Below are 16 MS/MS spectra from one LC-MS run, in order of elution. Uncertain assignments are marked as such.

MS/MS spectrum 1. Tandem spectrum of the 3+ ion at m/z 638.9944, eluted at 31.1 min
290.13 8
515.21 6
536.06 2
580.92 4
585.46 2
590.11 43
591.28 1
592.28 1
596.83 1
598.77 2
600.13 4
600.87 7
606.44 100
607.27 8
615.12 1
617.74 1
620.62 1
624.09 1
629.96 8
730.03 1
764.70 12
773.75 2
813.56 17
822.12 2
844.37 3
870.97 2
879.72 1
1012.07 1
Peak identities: none made
Best hit: not identified

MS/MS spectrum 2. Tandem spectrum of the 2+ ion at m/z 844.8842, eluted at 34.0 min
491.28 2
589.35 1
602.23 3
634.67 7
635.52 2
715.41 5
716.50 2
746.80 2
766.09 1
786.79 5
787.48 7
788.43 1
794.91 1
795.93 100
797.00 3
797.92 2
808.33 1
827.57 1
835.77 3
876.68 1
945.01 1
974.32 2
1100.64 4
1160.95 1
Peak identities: none made
Best hit: none found

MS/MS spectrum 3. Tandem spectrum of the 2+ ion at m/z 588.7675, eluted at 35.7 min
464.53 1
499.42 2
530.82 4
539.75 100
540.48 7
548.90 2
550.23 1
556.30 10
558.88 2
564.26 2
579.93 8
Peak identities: parent-H3PO4 2+ 539.75, parent-H2O 2+ 579.93, b3-H3PO4 499.42
Best hit: (+229.16)-SLS(+79.97)C(+57.02)ASSR
Confidence in the match: speculative
Alternatives: (+229.16)-S(+79.97)LSC(+57.02)ASSR - speculative
Too few site-determining ions to place the modification firmly.

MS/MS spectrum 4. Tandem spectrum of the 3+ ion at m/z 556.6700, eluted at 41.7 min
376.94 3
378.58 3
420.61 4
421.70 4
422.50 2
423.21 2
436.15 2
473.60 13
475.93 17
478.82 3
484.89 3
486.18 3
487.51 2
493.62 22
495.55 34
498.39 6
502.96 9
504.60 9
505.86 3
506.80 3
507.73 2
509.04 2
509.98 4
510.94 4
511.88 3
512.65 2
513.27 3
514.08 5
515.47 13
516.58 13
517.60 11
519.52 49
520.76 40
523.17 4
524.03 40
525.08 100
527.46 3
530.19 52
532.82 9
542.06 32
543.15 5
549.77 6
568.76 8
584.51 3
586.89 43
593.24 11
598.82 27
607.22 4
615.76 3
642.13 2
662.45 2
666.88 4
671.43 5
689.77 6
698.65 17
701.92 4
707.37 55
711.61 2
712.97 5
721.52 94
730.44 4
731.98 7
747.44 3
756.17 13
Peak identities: none made
Best hit: no reliable match

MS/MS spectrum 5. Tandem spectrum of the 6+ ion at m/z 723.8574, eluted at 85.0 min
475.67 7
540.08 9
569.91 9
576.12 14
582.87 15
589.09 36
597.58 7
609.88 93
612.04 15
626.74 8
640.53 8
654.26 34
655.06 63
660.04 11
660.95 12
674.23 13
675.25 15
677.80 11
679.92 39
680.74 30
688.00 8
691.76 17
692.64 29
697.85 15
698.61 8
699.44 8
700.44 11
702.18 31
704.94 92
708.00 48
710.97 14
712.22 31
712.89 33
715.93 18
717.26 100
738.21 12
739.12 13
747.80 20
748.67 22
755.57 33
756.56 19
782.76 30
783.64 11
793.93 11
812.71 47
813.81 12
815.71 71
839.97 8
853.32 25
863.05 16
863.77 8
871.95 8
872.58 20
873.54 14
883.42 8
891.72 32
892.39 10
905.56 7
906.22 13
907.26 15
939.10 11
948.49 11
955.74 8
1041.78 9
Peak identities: none made
Best hit: unassigned

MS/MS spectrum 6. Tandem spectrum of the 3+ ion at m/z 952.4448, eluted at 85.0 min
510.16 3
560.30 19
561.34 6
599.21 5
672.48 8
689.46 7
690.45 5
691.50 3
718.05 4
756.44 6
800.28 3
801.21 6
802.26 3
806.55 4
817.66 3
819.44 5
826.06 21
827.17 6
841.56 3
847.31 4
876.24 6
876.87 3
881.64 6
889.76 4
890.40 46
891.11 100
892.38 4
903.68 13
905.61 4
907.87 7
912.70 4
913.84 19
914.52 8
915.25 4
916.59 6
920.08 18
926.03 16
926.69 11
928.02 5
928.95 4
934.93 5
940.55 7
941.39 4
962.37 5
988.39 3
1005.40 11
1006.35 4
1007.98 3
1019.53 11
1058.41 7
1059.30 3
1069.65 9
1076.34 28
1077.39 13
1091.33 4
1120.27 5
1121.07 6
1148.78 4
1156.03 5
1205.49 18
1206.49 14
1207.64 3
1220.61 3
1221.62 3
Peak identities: none made
Best hit: unknown

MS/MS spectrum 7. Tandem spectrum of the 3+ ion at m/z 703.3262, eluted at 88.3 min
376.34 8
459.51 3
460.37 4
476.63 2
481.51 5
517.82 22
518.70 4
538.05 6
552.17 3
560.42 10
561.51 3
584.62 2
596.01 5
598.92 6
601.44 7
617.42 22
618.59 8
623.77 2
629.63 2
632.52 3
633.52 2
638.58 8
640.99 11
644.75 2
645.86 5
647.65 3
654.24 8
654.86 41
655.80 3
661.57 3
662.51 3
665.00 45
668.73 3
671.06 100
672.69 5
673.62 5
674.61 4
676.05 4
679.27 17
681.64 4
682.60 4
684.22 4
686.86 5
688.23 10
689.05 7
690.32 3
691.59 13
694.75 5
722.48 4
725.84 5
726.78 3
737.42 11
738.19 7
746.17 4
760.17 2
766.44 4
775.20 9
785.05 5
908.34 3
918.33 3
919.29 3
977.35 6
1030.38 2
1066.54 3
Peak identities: parent-H3PO4 3+ 671.06, y4 617.42, b10-H2O 2+ 737.42, y3 560.42, b11 2+ 775.20, y4 isotope 618.59, y1 376.34, b4 722.48, b2 460.37, b7-H3PO4 1066.54, y3 isotope 561.51
Best hit: (+229.16)-TEYVC(+57.02)DS(+79.97)PTEGPSK(+229.16)
Confidence in the match: speculative

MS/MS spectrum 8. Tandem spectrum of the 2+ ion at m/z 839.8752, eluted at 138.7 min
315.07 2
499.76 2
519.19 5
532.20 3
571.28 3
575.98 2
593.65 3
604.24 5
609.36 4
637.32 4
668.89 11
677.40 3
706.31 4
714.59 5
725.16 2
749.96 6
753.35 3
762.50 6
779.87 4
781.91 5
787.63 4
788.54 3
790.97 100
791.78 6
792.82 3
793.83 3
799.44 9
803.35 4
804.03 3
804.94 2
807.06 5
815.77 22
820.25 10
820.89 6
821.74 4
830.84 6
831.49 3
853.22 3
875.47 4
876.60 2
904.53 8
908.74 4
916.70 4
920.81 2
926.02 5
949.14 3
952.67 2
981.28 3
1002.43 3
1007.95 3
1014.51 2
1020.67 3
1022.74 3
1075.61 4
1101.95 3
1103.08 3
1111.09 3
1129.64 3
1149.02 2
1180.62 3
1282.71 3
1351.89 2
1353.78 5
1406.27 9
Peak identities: parent-H3PO4 2+ 790.97, y6 762.50, y7 875.47, b4-H3PO4 706.31, y10 1282.71, y7 isotope 876.60
Best hit: (+229.16)-S(+79.97)YEDLTELEDR
Confidence in the match: fair

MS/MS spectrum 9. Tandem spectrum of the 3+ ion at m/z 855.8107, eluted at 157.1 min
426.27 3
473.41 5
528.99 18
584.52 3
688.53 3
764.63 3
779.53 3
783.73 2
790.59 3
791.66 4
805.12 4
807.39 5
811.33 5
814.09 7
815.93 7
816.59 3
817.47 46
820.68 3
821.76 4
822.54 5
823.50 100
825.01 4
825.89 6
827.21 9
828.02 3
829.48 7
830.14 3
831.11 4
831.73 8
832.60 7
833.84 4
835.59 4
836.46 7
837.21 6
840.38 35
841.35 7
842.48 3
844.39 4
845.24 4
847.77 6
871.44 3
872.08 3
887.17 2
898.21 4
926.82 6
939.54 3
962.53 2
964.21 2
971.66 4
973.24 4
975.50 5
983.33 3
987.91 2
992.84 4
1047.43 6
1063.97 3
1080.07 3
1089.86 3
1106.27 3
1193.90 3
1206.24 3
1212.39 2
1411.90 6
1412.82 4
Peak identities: none made
Best hit: none found

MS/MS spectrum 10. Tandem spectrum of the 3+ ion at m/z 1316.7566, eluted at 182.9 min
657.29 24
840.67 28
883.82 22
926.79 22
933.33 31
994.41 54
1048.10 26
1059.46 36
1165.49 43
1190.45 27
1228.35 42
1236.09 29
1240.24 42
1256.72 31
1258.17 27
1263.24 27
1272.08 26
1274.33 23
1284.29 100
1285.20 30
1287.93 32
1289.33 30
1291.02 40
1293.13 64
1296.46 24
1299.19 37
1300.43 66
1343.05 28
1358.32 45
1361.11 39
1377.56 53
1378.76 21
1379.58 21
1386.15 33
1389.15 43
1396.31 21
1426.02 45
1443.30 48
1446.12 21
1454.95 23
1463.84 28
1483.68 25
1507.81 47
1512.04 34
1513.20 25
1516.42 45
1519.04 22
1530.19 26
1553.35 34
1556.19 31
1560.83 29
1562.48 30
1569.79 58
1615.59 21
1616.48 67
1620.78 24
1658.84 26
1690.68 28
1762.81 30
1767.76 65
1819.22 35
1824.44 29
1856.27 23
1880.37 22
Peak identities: none made
Best hit: no confident match

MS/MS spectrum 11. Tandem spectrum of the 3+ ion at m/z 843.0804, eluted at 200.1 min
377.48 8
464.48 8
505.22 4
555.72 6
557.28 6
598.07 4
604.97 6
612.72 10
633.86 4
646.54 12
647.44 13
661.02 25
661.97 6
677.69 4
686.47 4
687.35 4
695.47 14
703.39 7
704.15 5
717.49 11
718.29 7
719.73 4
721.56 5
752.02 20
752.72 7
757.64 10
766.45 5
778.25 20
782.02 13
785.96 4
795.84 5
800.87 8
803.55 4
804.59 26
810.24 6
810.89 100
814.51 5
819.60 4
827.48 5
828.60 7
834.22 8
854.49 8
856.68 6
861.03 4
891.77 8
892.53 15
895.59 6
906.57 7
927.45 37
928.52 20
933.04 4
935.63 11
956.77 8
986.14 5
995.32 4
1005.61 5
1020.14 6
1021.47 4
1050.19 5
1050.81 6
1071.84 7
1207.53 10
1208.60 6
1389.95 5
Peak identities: parent-H3PO4 3+ 810.89, y8 927.45, y11 2+ or b10 2+ 661.02, y8 isotope 928.52, b12-H3PO4 2+ 752.02, b15-H3PO4 2+ 892.53, b11-H3PO4 2+ 695.47, y5 646.54, y6 717.49, b9 or y10 1207.53, b6 854.49, b3 557.28, y17 2+ 986.14
Best hit: (+229.16)-EPTPSIAS(+79.97)DIS(+79.97)LPIATQELR
Confidence in the match: speculative
Alternatives: (+229.16)-EPTPS(+79.97)IASDIS(+79.97)LPIATQELR - speculative; (+229.16)-EPT(+79.97)PSIASDIS(+79.97)LPIATQELR - speculative; (+229.16)-EPTPS(+79.97)IAS(+79.97)DISLPIATQELR - speculative
Too few site-determining ions to place the modification firmly.
Source protein: Extended synaptotagmin-2 (Esyt2, Q3TZZ7)

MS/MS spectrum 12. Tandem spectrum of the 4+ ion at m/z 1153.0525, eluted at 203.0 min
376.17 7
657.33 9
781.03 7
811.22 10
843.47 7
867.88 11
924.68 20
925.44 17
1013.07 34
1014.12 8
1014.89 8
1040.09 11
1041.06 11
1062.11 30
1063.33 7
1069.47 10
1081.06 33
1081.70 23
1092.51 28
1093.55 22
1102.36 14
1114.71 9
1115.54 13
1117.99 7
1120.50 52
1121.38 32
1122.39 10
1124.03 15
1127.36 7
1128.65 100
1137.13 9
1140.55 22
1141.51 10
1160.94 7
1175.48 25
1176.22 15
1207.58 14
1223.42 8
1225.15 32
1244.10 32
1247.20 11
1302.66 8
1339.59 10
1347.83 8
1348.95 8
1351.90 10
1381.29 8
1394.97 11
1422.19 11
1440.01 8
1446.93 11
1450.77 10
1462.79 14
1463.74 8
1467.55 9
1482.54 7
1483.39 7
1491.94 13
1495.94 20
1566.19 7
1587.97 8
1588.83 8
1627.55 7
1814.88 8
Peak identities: none made
Best hit: no reliable match

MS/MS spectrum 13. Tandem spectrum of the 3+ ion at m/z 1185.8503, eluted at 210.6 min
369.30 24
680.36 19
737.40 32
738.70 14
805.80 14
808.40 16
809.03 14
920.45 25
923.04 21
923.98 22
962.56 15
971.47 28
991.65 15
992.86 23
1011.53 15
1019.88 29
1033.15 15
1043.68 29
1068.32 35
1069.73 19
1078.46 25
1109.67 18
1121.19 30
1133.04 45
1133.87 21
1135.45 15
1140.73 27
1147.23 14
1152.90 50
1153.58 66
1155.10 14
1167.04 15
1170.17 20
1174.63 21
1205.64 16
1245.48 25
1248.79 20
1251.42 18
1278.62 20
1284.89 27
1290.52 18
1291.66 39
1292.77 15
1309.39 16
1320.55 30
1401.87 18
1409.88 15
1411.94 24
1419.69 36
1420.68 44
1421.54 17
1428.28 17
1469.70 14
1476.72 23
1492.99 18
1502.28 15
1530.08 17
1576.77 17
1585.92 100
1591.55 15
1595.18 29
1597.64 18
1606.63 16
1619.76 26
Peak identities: none made
Best hit: none found

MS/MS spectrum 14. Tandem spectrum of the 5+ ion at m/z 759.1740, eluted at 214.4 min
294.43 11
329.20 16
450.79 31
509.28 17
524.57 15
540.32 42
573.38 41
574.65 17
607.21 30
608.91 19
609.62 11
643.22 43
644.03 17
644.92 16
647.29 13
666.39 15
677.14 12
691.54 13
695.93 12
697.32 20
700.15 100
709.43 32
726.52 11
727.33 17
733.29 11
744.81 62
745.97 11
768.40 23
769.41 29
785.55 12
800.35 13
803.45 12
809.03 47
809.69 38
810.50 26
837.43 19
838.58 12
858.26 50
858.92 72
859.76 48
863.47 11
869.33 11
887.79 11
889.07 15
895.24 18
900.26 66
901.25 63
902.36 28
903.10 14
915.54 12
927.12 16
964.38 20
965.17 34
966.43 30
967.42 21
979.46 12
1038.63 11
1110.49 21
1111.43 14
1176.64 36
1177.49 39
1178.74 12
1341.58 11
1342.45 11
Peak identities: none made
Best hit: no confident match

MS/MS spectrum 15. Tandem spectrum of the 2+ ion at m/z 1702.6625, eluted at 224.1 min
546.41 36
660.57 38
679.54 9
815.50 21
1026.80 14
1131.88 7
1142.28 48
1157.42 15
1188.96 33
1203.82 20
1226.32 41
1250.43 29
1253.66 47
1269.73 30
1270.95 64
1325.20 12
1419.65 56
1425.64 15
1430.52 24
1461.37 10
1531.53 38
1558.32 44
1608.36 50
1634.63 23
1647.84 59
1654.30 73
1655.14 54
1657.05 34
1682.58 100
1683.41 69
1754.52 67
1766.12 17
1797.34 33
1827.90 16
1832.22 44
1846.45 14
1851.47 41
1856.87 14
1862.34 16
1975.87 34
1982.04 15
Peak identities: none made
Best hit: none found

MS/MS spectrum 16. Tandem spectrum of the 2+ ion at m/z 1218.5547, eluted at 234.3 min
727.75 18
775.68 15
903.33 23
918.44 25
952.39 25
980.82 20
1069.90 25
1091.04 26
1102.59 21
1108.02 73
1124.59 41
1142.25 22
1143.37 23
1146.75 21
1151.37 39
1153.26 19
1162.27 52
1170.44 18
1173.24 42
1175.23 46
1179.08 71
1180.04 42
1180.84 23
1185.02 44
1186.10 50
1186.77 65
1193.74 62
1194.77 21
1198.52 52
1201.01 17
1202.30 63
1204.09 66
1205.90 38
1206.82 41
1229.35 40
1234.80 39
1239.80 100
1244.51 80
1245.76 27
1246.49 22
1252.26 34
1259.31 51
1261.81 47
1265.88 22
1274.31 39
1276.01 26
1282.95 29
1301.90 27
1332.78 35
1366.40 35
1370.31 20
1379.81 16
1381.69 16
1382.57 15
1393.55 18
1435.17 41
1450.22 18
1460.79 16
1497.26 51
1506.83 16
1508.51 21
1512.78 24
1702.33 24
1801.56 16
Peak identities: none made
Best hit: unidentified

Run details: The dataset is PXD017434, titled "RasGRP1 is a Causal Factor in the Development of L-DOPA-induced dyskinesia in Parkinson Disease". Biological source: Mus musculus. Experimental condition: material: striatum; treatment: L-DOPA; extract: phosphopeptide enrichment (Fe-NTA). The peptides come from proteins digested with trypsin. Which instrument and fragmentation? Orbitrap Fusion and CID. Fragments were measured at unit resolution, so match them within 0.5 m/z.